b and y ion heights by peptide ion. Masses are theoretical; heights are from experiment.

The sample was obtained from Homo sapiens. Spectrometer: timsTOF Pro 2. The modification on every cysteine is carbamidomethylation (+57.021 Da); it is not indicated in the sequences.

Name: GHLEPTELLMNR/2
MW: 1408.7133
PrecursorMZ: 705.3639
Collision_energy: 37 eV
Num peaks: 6
308.172 100 b3
437.214 60 b4
646.370 41 y5
973.514 53 y8
1102.556 50 y9
1215.640 36 y10

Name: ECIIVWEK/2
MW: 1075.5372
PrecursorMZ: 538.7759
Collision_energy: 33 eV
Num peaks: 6
403.165 89 b3
462.235 49 y3
561.303 92 y4
674.387 100 y5
787.471 82 y6
930.439 75 b7

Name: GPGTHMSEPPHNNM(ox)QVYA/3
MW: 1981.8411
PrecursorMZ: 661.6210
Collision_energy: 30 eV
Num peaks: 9
253.118 57 y2
668.282 29 b7
678.791 53 b13^2
752.309 64 b14^2
797.325 31 b8
816.338 100 b15^2
865.872 91 b16^2
947.404 46 b17^2
991.430 40 b10

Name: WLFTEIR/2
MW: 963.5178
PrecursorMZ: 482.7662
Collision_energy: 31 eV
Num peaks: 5
288.203 30 y2
417.246 14 y3
518.293 36 y4
665.362 100 y5
778.446 19 y6

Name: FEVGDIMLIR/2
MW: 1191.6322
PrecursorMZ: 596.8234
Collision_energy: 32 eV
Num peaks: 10
277.118 62 b2
376.187 55 b3
401.287 54 y3
532.328 51 y4
645.412 69 y5
760.439 65 y6
792.360 30 b7
817.460 100 y7
916.528 32 y8
1045.571 32 y9

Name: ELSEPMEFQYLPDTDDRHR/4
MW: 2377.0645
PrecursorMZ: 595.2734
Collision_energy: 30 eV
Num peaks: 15
243.134 23 b2
400.194 63 y6^2
459.209 39 b4
468.279 65 y3
506.234 100 y8^2
556.261 48 b5
562.776 85 y9^2
583.306 54 y4
644.307 59 y10^2
708.337 54 y11^2
781.871 40 y12^2
799.381 24 y6
816.344 42 b7
846.392 72 y13^2
1011.460 30 y8

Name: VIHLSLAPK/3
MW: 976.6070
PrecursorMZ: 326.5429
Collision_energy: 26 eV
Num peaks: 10
244.166 100 y2
315.203 45 y3
350.219 53 b3
416.258 54 b8^2
428.287 41 y4
439.777 61 y8^2
515.319 36 y5
550.335 58 b5
628.403 43 y6
765.462 30 y7

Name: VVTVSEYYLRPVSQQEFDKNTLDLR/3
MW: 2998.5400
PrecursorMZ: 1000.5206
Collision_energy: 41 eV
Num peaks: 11
288.203 88 y2
615.335 33 b6
625.822 83 y10^2
689.852 50 y11^2
731.405 67 y6
859.500 35 y7
973.508 78 y16^2
1013.518 67 b17^2
1111.582 72 y18^2
1121.595 37 y9
1356.679 100 b23^2

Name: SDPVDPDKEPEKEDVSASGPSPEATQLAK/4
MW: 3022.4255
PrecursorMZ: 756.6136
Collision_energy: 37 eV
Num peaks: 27
331.234 50 y3
399.187 32 b4
429.240 83 y8^2
459.293 25 y4
492.219 33 b9^2
514.214 16 b5
521.282 100 y10^2
549.793 45 y11^2
560.340 24 y5
593.309 39 y12^2
611.267 25 b6
631.377 41 y6
733.836 29 b13^2
760.420 21 y7
840.884 13 b15^2
854.389 15 b8
857.473 78 y8
884.400 24 b16^2
907.960 15 y18^2
919.918 29 b17^2
944.505 40 y9
963.434 40 b18^2
983.432 21 b9
991.945 34 b19^2
1041.557 16 y10
1083.987 26 b21^2
1185.611 8 y12

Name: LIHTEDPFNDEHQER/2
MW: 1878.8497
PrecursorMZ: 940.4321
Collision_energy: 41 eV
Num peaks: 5
364.234 28 b3
569.279 100 y4
709.352 62 b6
813.349 87 y6
1171.513 19 y9

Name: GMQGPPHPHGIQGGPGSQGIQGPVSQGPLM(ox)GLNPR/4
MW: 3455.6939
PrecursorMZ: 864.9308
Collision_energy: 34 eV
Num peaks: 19
272.172 30 y2
374.149 58 b4
386.215 44 y3
485.761 45 y9^2
556.320 42 y5
593.306 64 y11^2
691.366 74 y13^2
816.440 50 y7
860.902 68 b18^2
913.492 39 y8
945.955 62 b20^2
970.514 43 y9
1009.984 49 b21^2
1038.495 46 b22^2
1087.021 42 b23^2
1136.556 36 b24^2
1185.604 57 y11
1272.612 100 b27^2
1438.747 13 y14

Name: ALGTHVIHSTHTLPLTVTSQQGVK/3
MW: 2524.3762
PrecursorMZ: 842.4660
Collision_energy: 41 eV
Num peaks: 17
480.257 47 b5
577.807 100 b11^2
579.325 71 b6
579.330 43 y11^2
628.331 57 b12^2
646.352 42 y6
684.873 100 b13^2
747.400 32 y7
789.941 59 b15^2
829.468 49 b8
846.468 49 y8
889.999 36 b17^2
947.516 40 y9
974.037 54 y18^2
1060.600 48 y10
1157.652 65 y11
1171.135 64 y22^2